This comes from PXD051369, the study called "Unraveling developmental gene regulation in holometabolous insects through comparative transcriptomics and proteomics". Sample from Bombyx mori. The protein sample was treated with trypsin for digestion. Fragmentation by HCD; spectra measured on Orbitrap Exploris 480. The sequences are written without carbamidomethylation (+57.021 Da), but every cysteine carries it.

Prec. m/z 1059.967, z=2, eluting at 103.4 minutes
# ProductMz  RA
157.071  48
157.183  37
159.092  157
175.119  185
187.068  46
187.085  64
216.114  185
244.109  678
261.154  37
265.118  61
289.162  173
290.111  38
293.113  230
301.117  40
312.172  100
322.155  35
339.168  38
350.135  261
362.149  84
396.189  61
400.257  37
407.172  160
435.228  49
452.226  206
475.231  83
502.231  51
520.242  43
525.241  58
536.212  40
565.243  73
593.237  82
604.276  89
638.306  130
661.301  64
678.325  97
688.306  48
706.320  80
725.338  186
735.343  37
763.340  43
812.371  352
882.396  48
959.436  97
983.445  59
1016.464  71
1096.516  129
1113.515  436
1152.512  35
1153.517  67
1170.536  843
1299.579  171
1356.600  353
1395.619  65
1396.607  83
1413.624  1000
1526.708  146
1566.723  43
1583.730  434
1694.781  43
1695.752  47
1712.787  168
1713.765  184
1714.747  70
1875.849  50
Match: GWYEGLGGEGPGFSSWYNR, probability 0.99
Modifications: none
Formula: C98H127N25O29
Theoretical neutral mass: 2117.9232 Da
Share of listed intensity explained: 80%
Order taken from the database: G1-W2
Explained peaks:
- 175.119: y1
- 289.162: y2
- 452.226: y3
- 638.306: y4
- 725.338: y5
- 812.371: y6
- 959.436: y7
- 1016.464: y8
- 1113.515: y9
- 1170.536: y10
- 1299.579: y11
- 1356.600: y12
- 1413.624: y13
- 1526.708: y14
- 1583.730: y15
- 1875.849: y17
- 244.109: b2
- 407.172: b3
- 536.212: b4
- 593.237: b5
- 706.320: b6
- 763.340: b7
- 1153.517: y10-NH3
- 1395.619: y13-H2O
- 1396.607: y13-NH3
- 1695.752: y16-NH3
- 688.306: b6-H2O
- 216.114: a2
- 565.243: a5
- 678.325: a6
- 735.343: a7
- 265.118: internal YE-CO
- 293.113: internal YE
- 301.117: internal GGEG
- 350.135: internal YEG
- 159.092: imm(W)